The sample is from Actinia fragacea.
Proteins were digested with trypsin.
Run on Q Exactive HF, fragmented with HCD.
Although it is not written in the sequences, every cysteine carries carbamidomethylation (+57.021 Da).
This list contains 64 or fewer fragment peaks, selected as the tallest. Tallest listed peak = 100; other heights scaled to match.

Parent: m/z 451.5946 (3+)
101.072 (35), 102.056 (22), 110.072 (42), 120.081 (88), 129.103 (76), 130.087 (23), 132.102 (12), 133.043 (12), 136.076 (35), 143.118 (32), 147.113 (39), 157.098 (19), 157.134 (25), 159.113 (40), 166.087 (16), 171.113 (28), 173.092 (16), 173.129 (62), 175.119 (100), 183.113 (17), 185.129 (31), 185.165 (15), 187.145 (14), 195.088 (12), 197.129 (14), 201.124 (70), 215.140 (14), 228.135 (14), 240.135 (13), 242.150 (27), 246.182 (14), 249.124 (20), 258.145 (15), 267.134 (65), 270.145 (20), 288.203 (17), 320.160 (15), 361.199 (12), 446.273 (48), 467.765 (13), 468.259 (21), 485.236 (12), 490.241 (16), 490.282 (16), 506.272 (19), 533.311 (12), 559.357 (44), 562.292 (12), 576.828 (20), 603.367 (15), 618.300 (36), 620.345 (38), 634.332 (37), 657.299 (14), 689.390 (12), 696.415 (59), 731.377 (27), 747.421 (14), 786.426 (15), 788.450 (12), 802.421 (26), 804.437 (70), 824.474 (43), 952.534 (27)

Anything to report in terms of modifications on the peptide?
None.

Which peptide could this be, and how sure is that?
ISSLQQHISALR
Probability: 0.99
Lower-ranked matches: none

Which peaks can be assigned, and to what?
101.072 imm(Q); 110.072 imm(H); 173.129 a2; 175.119 y1; 183.113 b2-H2O; 201.124 b2; 270.145 b3-H2O; 288.203 y2; 446.273 y4; 467.765 y8-H2O^2; 468.259 y8-NH3^2; 533.311 y9^2; 559.357 y5; 576.828 y10^2; 620.345 y11^2; 696.415 y6; 824.474 y7; 952.534 y8

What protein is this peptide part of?
Early endosome antigen 1-like (LOC116305142, A0A6P8IUA8, Actinia tenebrosa), residues 330 to 341.